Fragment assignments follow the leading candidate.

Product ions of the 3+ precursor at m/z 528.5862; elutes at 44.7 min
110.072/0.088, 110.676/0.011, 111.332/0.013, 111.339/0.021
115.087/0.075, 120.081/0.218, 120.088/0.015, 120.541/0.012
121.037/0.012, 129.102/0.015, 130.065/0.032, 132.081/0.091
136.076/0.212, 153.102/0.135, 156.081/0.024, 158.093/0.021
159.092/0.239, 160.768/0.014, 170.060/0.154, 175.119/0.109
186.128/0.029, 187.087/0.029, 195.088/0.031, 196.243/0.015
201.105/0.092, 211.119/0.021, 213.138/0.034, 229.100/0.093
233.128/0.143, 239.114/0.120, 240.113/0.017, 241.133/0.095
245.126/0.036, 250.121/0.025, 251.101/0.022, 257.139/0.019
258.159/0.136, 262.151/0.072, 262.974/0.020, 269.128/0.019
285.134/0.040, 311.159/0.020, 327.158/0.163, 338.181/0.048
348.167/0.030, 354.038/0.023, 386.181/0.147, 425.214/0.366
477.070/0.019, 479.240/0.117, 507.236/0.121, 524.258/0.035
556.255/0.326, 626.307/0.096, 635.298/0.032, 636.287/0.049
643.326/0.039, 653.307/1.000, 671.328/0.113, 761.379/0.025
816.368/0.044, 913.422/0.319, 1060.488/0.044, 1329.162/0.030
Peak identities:
- 175.119: y1
- 262.151: y2
- 425.214: y3
- 556.255: y4
- 653.307: y5
- 327.158: y5++
- 816.368: y6
- 913.422: y7
- 1060.488: y8
- 524.258: b4
- 671.328: b5
- 158.093: y1-NH3
- 245.126: y2-NH3
- 635.298: y5-H2O
- 258.159: a2
- 201.105: int. PM-CO
- 211.119: int. TH-CO
- 229.100: int. PM
- 239.114: int. TH
- 251.101: int. YS
- 257.139: int. HF-CO
- 285.134: int. HF
- 338.181: int. VTH
- 386.181: int. THF
- 110.072: H immonium
- 120.081: F immonium
- 136.076: Y immonium
- 159.092: W immonium
Shortlist: {"WVTHFPYPMYSR": "99%"}
Modifications: none | Theoretical neutral mass: 1582.7391 Da | Share of listed intensity explained: 72% | Bond coverage: 8 of 11 | Protein: StAR-related lipid transfer protein 7, mitochondrial (STARD7, Q9NQZ5)

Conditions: Derived from Homo sapiens. The data were collected using HCD fragmentation.